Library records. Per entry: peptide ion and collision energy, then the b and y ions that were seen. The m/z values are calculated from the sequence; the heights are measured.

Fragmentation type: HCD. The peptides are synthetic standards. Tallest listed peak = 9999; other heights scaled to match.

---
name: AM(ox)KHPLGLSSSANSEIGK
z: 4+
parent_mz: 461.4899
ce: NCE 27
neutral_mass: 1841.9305
peaks:
  - mass: 147.1128
    h: 1000
    ann: "y1+"
  - mass: 204.1343
    h: 3999
    ann: "y2+"
  - mass: 219.0798
    h: 500
    ann: "b2+"
  - mass: 267.1501
    h: 200
    ann: "y5++"
  - mass: 317.2183
    h: 3999
    ann: "y3+"
  - mass: 317.8409
    h: 100
    ann: "b9+++"
  - mass: 324.1716
    h: 400
    ann: "y6++"
  - mass: 347.6889
    h: 200
    ann: "b6++"
  - mass: 359.6901
    h: 500
    ann: "y7++"
  - mass: 376.1996
    h: 600
    ann: "b7++"
  - mass: 432.7416
    h: 3300
    ann: "b8++"
  - mass: 446.2609
    h: 1999
    ann: "y4+"
  - mass: 466.5663
    h: 200
    ann: "b14+++"
  - mass: 476.2577
    h: 2900
    ann: "b9++"
  - mass: 484.2337
    h: 600
    ann: "b4+"
  - mass: 519.7737
    h: 2800
    ann: "b10++"
  - mass: 533.2930
    h: 6201
    ann: "y5+"
  - mass: 546.7802
    h: 400
    ann: "y11++"
  - mass: 563.2897
    h: 3601
    ann: "b11++"
  - mass: 581.2864
    h: 700
    ann: "b5+"
  - mass: 598.8082
    h: 1800
    ann: "b12++"
  - mass: 647.3359
    h: 9999
    ann: "y6+"
  - mass: 655.8297
    h: 900
    ann: "b13++"
  - mass: 694.3705
    h: 500
    ann: "b6+"
  - mass: 699.3457
    h: 400
    ann: "b14++"
  - mass: 718.3730
    h: 1999
    ann: "y7+"
  - mass: 805.4050
    h: 400
    ann: "y8+"
  - mass: 864.4760
    h: 600
    ann: "b8+"
  - mass: 951.5081
    h: 400
    ann: "b9+"

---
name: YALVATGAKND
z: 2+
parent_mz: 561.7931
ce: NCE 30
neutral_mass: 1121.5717
peaks:
  - mass: 235.1077
    h: 9999
    ann: "b2+"
  - mass: 248.0877
    h: 900
    ann: "y2+"
  - mass: 348.1918
    h: 7201
    ann: "b3+"
  - mass: 376.1827
    h: 1800
    ann: "y3+"
  - mass: 444.7429
    h: 200
    ann: "y9++"
  - mass: 447.2602
    h: 800
    ann: "b4+"
  - mass: 504.2412
    h: 2199
    ann: "y5+"
  - mass: 518.2973
    h: 300
    ann: "b5+"
  - mass: 605.2889
    h: 3899
    ann: "y6+"
  - mass: 676.3260
    h: 9599
    ann: "y7+"
  - mass: 747.4036
    h: 300
    ann: "b8+"
  - mass: 775.3945
    h: 4899
    ann: "y8+"
  - mass: 888.4785
    h: 3401
    ann: "y9+"
  - mass: 959.5156
    h: 800
    ann: "y10+"

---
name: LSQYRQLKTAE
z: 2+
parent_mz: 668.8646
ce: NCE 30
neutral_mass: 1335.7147
peaks:
  - mass: 148.0604
    h: 1999
    ann: "y1+"
  - mass: 201.1234
    h: 1100
    ann: "b2+"
  - mass: 219.0975
    h: 1300
    ann: "y2+"
  - mass: 320.1452
    h: 2300
    ann: "y3+"
  - mass: 448.2402
    h: 2600
    ann: "y4+"
  - mass: 509.2956
    h: 1300
    ann: "b8++"
  - mass: 559.8195
    h: 9999
    ann: "b9++"
  - mass: 568.8066
    h: 1500
    ann: "y9++"
  - mass: 595.3380
    h: 5200
    ann: "b10++"
  - mass: 612.3226
    h: 2900
    ann: "y10++"
  - mass: 648.3464
    h: 1300
    ann: "b5+"
  - mass: 689.3828
    h: 800
    ann: "y6+"
  - mass: 776.4050
    h: 1200
    ann: "b6+"
  - mass: 845.4839
    h: 700
    ann: "y7+"
  - mass: 889.4890
    h: 5497
    ann: "b7+"
  - mass: 1008.5472
    h: 1400
    ann: "y8+"
  - mass: 1017.5840
    h: 7001
    ann: "b8+"
  - mass: 1223.6378
    h: 500
    ann: "y10+"

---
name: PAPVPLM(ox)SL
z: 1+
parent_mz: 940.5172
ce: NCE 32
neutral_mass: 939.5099
peaks:
  - mass: 169.0972
    h: 1200
    ann: "b2+"
  - mass: 266.1499
    h: 1700
    ann: "b3+"
  - mass: 365.2183
    h: 1800
    ann: "b4+"
  - mass: 366.1693
    h: 1899
    ann: "y3+"
  - mass: 462.2711
    h: 400
    ann: "b5+"
  - mass: 479.2534
    h: 400
    ann: "y4+"
  - mass: 575.3552
    h: 400
    ann: "b6+"
  - mass: 576.3062
    h: 9999
    ann: "y5+"
  - mass: 675.3746
    h: 200
    ann: "y6+"
  - mass: 722.3906
    h: 300
    ann: "b7+"
  - mass: 772.4274
    h: 1899
    ann: "y7+"
  - mass: 809.4226
    h: 200
    ann: "b8+"
  - mass: 843.4645
    h: 300
    ann: "y8+"

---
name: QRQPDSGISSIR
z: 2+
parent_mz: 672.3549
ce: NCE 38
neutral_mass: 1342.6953
peaks:
  - mass: 175.1190
    h: 7499
    ann: "y1+"
  - mass: 285.1670
    h: 4599
    ann: "b2+"
  - mass: 288.2030
    h: 900
    ann: "y2+"
  - mass: 375.2350
    h: 1000
    ann: "y3+"
  - mass: 385.1830
    h: 400
    ann: "b7++"
  - mass: 413.2256
    h: 1700
    ann: "b3+"
  - mass: 441.7250
    h: 400
    ann: "b8++"
  - mass: 462.2671
    h: 1800
    ann: "y4+"
  - mass: 466.2458
    h: 400
    ann: "y9++"
  - mass: 485.2411
    h: 200
    ann: "b9++"
  - mass: 575.3511
    h: 500
    ann: "y5+"
  - mass: 625.3052
    h: 5497
    ann: "b5+"
  - mass: 632.3726
    h: 1300
    ann: "y6+"
  - mass: 712.3373
    h: 300
    ann: "b6+"
  - mass: 719.4046
    h: 9999
    ann: "y7+"
  - mass: 769.3588
    h: 2500
    ann: "b7+"
  - mass: 834.4316
    h: 1400
    ann: "y8+"
  - mass: 882.4428
    h: 700
    ann: "b8+"
  - mass: 931.4843
    h: 7997
    ann: "y9+"
  - mass: 969.4749
    h: 500
    ann: "b9+"
  - mass: 1056.5068
    h: 1100
    ann: "b10+"
  - mass: 1059.5430
    h: 2600
    ann: "y10+"
  - mass: 1169.5909
    h: 300
    ann: "b11+"

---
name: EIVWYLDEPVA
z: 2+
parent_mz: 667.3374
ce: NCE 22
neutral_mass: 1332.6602
peaks:
  - mass: 189.1234
    h: 1000
    ann: "y2+"
  - mass: 243.1339
    h: 1500
    ann: "b2+"
  - mass: 286.1761
    h: 6498
    ann: "y3+"
  - mass: 342.2024
    h: 1899
    ann: "b3+"
  - mass: 415.2187
    h: 800
    ann: "y4+"
  - mass: 528.2817
    h: 1300
    ann: "b4+"
  - mass: 643.3297
    h: 1600
    ann: "y6+"
  - mass: 691.3450
    h: 2099
    ann: "b5+"
  - mass: 804.4291
    h: 1500
    ann: "b6+"
  - mass: 806.3931
    h: 1600
    ann: "y7+"
  - mass: 919.4560
    h: 1400
    ann: "b7+"
  - mass: 1048.4985
    h: 9999
    ann: "b8+"

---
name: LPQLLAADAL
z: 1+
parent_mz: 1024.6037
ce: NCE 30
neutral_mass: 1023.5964
peaks:
  - mass: 203.1390
    h: 200
    ann: "y2+"
  - mass: 211.1441
    h: 900
    ann: "b2+"
  - mass: 339.2027
    h: 9999
    ann: "b3+"
  - mass: 452.2867
    h: 9501
    ann: "b4+"
  - mass: 565.3708
    h: 3200
    ann: "b5+"
  - mass: 573.3243
    h: 300
    ann: "y6+"
  - mass: 636.4079
    h: 2600
    ann: "b6+"
  - mass: 707.4450
    h: 1100
    ann: "b7+"
  - mass: 822.4720
    h: 2199
    ann: "b8+"
  - mass: 893.5091
    h: 600
    ann: "b9+"
  - mass: 911.5197
    h: 600
    ann: "y9+"

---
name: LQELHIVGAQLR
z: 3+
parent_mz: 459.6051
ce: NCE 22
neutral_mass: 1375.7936
peaks:
  - mass: 175.1190
    h: 200
    ann: "y1+"
  - mass: 242.1499
    h: 3300
    ann: "b2+"
  - mass: 288.2030
    h: 100
    ann: "y2+"
  - mass: 311.1714
    h: 1000
    ann: "b5++"
  - mass: 322.1979
    h: 300
    ann: "y6++"
  - mass: 367.7134
    h: 1800
    ann: "b6++"
  - mass: 371.1925
    h: 400
    ann: "b3+"
  - mass: 378.7400
    h: 300
    ann: "y7++"
  - mass: 417.2476
    h: 800
    ann: "b7++"
  - mass: 445.7584
    h: 200
    ann: "b8++"
  - mass: 447.2694
    h: 1999
    ann: "y8++"
  - mass: 487.2987
    h: 300
    ann: "y4+"
  - mass: 503.8115
    h: 1500
    ann: "y9++"
  - mass: 544.3202
    h: 3999
    ann: "y5+"
  - mass: 568.3328
    h: 9999
    ann: "y10++"
  - mass: 621.3355
    h: 1300
    ann: "b5+"
  - mass: 632.3621
    h: 5000
    ann: "y11++"
  - mass: 643.3886
    h: 2300
    ann: "y6+"
  - mass: 734.4196
    h: 400
    ann: "b6+"
  - mass: 756.4727
    h: 600
    ann: "y7+"

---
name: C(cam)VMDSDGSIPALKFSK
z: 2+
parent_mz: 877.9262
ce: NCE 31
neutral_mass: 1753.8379
peaks:
  - mass: 147.1128
    h: 1100
    ann: "y1+"
  - mass: 234.1448
    h: 700
    ann: "y2+"
  - mass: 260.1064
    h: 6899
    ann: "b2+"
  - mass: 381.2133
    h: 1800
    ann: "y3+"
  - mass: 391.1468
    h: 1600
    ann: "b3+"
  - mass: 506.1738
    h: 1700
    ann: "b4+"
  - mass: 509.3082
    h: 1700
    ann: "y4+"
  - mass: 622.3923
    h: 300
    ann: "y5+"
  - mass: 748.3767
    h: 600
    ann: "y14++"
  - mass: 790.4822
    h: 9999
    ann: "y7+"
  - mass: 852.2863
    h: 400
    ann: "b8+"
  - mass: 903.5662
    h: 1200
    ann: "y8+"
  - mass: 1047.6198
    h: 2600
    ann: "y10+"
  - mass: 1162.6466
    h: 1000
    ann: "y11+"
  - mass: 1249.6787
    h: 2099
    ann: "y12+"
  - mass: 1364.7056
    h: 1999
    ann: "y13+"
  - mass: 1495.7461
    h: 1899
    ann: "y14+"

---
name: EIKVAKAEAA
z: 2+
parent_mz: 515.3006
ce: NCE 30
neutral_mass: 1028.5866
peaks:
  - mass: 161.0921
    h: 3701
    ann: "y2+"
  - mass: 243.1339
    h: 1200
    ann: "b2+"
  - mass: 271.1708
    h: 200
    ann: "b5++"
  - mass: 290.1347
    h: 600
    ann: "y3+"
  - mass: 361.1718
    h: 500
    ann: "y4+"
  - mass: 370.7369
    h: 200
    ann: "b7++"
  - mass: 371.2289
    h: 600
    ann: "b3+"
  - mass: 394.2372
    h: 9999
    ann: "y8++"
  - mass: 435.2582
    h: 800
    ann: "b8++"
  - mass: 450.7793
    h: 3100
    ann: "y9++"
  - mass: 470.2973
    h: 1899
    ann: "b4+"
  - mass: 470.7767
    h: 2500
    ann: "b9++"
  - mass: 489.2667
    h: 2300
    ann: "y5+"
  - mass: 541.3344
    h: 900
    ann: "b5+"
  - mass: 560.3038
    h: 8700
    ann: "y6+"
  - mass: 659.3723
    h: 7997
    ann: "y7+"
  - mass: 740.4665
    h: 500
    ann: "b7+"
  - mass: 787.4672
    h: 6098
    ann: "y8+"
  - mass: 869.5091
    h: 700
    ann: "b8+"
  - mass: 940.5462
    h: 200
    ann: "b9+"

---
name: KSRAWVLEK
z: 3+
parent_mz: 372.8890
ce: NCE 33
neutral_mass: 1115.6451
peaks:
  - mass: 147.1128
    h: 9999
    ann: "y1+"
  - mass: 216.1343
    h: 282
    ann: "b2+"
  - mass: 276.1554
    h: 3380
    ann: "y2+"
  - mass: 315.1795
    h: 1127
    ann: "b5++"
  - mass: 364.7137
    h: 1268
    ann: "b6++"
  - mass: 389.2395
    h: 2816
    ann: "y3+"
  - mass: 421.2558
    h: 422
    ann: "b7++"
  - mass: 443.2725
    h: 422
    ann: "b4+"
  - mass: 451.2664
    h: 282
    ann: "y7++"
  - mass: 485.7771
    h: 704
    ann: "b8++"
  - mass: 488.3079
    h: 1268
    ann: "y4+"
  - mass: 494.7823
    h: 7042
    ann: "y8++"
  - mass: 629.3518
    h: 1549
    ann: "b5+"
  - mass: 674.3872
    h: 282
    ann: "y5+"
  - mass: 728.4202
    h: 2816
    ann: "b6+"
  - mass: 745.4243
    h: 422
    ann: "y6+"
  - mass: 841.5043
    h: 563
    ann: "b7+"

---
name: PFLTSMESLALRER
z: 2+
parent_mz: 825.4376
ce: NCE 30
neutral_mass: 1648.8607
peaks:
  - mass: 175.1190
    h: 6699
    ann: "y1+"
  - mass: 245.1284
    h: 9999
    ann: "b2+"
  - mass: 304.1616
    h: 1100
    ann: "y2+"
  - mass: 358.2125
    h: 4799
    ann: "b3+"
  - mass: 422.7536
    h: 900
    ann: "y7++"
  - mass: 459.2602
    h: 1700
    ann: "b4+"
  - mass: 460.2627
    h: 1300
    ann: "y3+"
  - mass: 546.2922
    h: 700
    ann: "b5+"
  - mass: 573.3467
    h: 400
    ann: "y4+"
  - mass: 596.3112
    h: 800
    ann: "y10++"
  - mass: 644.3839
    h: 1000
    ann: "y5+"
  - mass: 646.8350
    h: 900
    ann: "y11++"
  - mass: 677.3327
    h: 400
    ann: "b6+"
  - mass: 703.3770
    h: 3601
    ann: "y12++"
  - mass: 738.3818
    h: 500
    ann: "b13++"
  - mass: 757.4679
    h: 400
    ann: "y6+"
  - mass: 776.9113
    h: 3401
    ann: "y13++"
  - mass: 806.3753
    h: 1500
    ann: "b7+"
  - mass: 844.4999
    h: 4599
    ann: "y7+"
  - mass: 973.5425
    h: 1400
    ann: "y8+"
  - mass: 1077.5286
    h: 800
    ann: "b10+"
  - mass: 1104.5830
    h: 1300
    ann: "y9+"
  - mass: 1191.6150
    h: 2099
    ann: "y10+"
  - mass: 1292.6627
    h: 1999
    ann: "y11+"
  - mass: 1346.7137
    h: 1000
    ann: "b12+"
  - mass: 1475.7562
    h: 3300
    ann: "b13+"